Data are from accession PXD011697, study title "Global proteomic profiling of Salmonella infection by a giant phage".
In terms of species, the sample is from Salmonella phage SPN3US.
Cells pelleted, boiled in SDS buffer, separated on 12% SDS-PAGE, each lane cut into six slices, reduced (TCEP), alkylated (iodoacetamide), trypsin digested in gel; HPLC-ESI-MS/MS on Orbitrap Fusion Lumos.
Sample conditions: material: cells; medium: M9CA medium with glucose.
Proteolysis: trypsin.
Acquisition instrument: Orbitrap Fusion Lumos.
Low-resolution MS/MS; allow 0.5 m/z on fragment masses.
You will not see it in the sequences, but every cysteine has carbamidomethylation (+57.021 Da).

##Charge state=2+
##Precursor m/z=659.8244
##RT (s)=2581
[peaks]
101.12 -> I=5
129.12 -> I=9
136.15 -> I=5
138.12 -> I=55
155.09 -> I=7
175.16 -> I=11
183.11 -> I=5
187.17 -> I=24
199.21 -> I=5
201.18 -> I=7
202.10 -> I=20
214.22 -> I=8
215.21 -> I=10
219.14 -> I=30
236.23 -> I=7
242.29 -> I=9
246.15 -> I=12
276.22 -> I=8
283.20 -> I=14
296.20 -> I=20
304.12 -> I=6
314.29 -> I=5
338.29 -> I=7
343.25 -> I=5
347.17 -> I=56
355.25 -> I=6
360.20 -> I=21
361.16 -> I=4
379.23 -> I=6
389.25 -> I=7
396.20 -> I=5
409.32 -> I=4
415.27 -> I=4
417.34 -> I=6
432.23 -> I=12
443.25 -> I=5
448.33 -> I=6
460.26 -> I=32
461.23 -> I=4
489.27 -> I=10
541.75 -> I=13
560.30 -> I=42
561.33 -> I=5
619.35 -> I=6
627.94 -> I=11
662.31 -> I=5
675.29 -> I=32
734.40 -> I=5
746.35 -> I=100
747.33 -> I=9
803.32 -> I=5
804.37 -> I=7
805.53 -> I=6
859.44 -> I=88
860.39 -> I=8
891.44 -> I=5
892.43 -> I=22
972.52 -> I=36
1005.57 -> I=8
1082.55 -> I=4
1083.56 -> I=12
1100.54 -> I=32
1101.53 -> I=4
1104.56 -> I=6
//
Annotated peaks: {"746.35": "y7", "859.44": "y8", "347.17": "b3", "560.30": "y5", "972.52": "y9", "1100.54": "y10", "460.26": "b4", "675.29": "y6", "219.14": "b2", "360.20": "y3", "202.10": "b2-NH3", "541.75": "y10-H2O²⁺", "432.23": "a4", "1083.56": "y10-NH3", "175.16": "y1", "489.27": "y4", "747.33": "y7 M+1", "860.39": "y8 M+1", "338.29": "y6²⁺", "201.18": "b2-H2O", "343.25": "y3-NH3", "443.25": "b4-NH3", "561.33": "y5 M+1", "1101.53": "y10 M+1", "1082.55": "y10-H2O", "361.16": "y3 M+1", "461.23": "b4 M+1"}
Candidate peptides:
- AM(ox)QLIADAEGQR, 99%
Mods: oxidation on M2 | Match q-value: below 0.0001 | Neutral mass: 1317.634 Da